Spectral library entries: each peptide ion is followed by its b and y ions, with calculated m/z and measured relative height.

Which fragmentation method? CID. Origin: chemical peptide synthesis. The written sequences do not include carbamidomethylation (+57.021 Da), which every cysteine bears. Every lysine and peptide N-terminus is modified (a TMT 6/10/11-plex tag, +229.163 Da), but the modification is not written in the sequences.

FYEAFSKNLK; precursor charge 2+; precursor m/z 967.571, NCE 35
376.276 519 y1
377.239 400 b1
489.360 210 y2
524.350 60 y5(2+)
540.302 390 b2
597.884 140 y6(2+)
603.403 370 y3
633.403 460 y7(2+)
666.374 120 b7(2+)
669.345 999 b3
697.924 180 y8(2+)
723.395 310 b8(2+)
740.382 619 b4
779.937 789 b9(2+)
887.450 500 b5
960.661 250 y4
974.482 60 b6
1047.693 689 y5
1194.761 539 y6
1265.798 779 y7
1331.740 190 b7
1394.841 260 y8
1445.783 330 b8
1557.904 360 y9
1558.867 559 b9

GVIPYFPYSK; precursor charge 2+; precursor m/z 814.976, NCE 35
287.192 140 b1
376.276 40 y1
386.260 430 b2
463.308 60 y2
499.344 669 b3
565.808 20 y7(2+)
622.350 20 y8(2+)
626.371 20 y3
723.424 460 y4
759.460 100 b5
870.492 120 y5
906.529 200 b6
1033.556 30 y6
1130.608 999 y7
1166.645 20 b8
1243.692 110 y8
1253.677 20 b9
1342.761 20 y9

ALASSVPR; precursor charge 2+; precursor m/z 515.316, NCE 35
175.119 250 y1
229.640 40 y4(2+)
272.172 190 y2
273.156 180 y5(2+)
301.207 320 b1
308.674 20 y6(2+)
365.216 60 y7(2+)
371.240 80 y3
414.291 270 b2
458.272 170 y4
485.328 290 b3
545.304 190 y5
572.361 160 b4
616.341 340 y6
659.393 450 b5
729.425 999 y7
758.461 460 b6
855.514 110 b7

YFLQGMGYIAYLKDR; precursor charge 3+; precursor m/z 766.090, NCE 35
380.748 10 y4(2+)
393.234 80 b1
462.279 20 y5(2+)
497.798 30 y6(2+)
540.302 120 b2
554.340 40 y7(2+)
635.871 50 y8(2+)
647.404 60 y3
653.386 130 b3
664.382 80 y9(2+)
729.902 50 y10(2+)
758.413 60 y11(2+)
781.445 110 b4
822.443 80 y12(2+)
838.466 140 b5
878.984 130 y13(2+)
923.551 100 y5
952.519 280 y14(2+)
969.507 80 b6
994.588 160 y6
1004.063 70 b13(2+)
1026.528 190 b7
1061.576 999 b14(2+)
1107.672 60 y7
1189.591 110 b8
1270.736 20 y8
1302.675 30 b9
1327.757 40 y9
1373.713 50 b10
1515.819 10 y11

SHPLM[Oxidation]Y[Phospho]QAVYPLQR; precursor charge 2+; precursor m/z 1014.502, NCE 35
303.178 10 y2
317.202 40 b1
416.262 170 y3
454.261 270 b2
487.775 10 y8(2+)
513.314 420 y4
551.314 10 b3
627.283 10 b8(2+)
664.398 60 b4
676.378 509 y5
775.446 90 y6
787.875 20 y12(2+)
811.433 40 b5
846.483 90 y7
856.405 110 y13(2+)
863.417 20 b12(2+)
927.447 30 b13(2+)
974.542 999 y8
1054.463 20 b6
1182.522 40 b7
1217.571 40 y9
1253.559 50 b8
1352.627 310 b9
1364.607 50 y10
1477.691 40 y11
1515.690 270 b10
1574.744 350 y12
1612.743 10 b11
1711.803 40 y13
1725.827 20 b12
1853.886 50 b13

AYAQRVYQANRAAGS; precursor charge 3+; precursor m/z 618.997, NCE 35
301.207 162 b1
410.237 621 b5(2+)
459.772 162 b6(2+)
461.247 81 y5
464.271 324 b2
535.308 999 b3
541.303 243 b7(2+)
575.290 270 y6
596.813 81 y11(2+)
605.333 243 b8(2+)
640.851 216 b9(2+)
646.327 378 y7
660.842 81 y12(2+)
663.366 243 b4
696.361 189 y13(2+)
697.873 351 b10(2+)
774.385 297 y8
775.923 162 b11(2+)
777.892 324 y14(2+)
819.467 108 b5
875.471 54 b14(2+)
937.449 459 y9
1036.517 270 y10

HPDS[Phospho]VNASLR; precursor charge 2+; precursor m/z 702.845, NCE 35
288.203 40 y2
367.229 999 b1
375.235 100 y3
446.272 110 y4
464.282 20 b2
471.208 20 y8(2+)
480.213 20 b6(2+)
515.731 100 b7(2+)
519.734 10 y9(2+)
559.247 40 b8(2+)
560.315 180 y5
579.309 889 b3
615.789 50 b9(2+)
659.383 819 y6
746.307 40 b4
826.382 480 y7
845.376 10 b5
941.409 589 y8
959.419 70 b6
1030.456 60 b7
1038.462 689 y9
1230.572 50 b9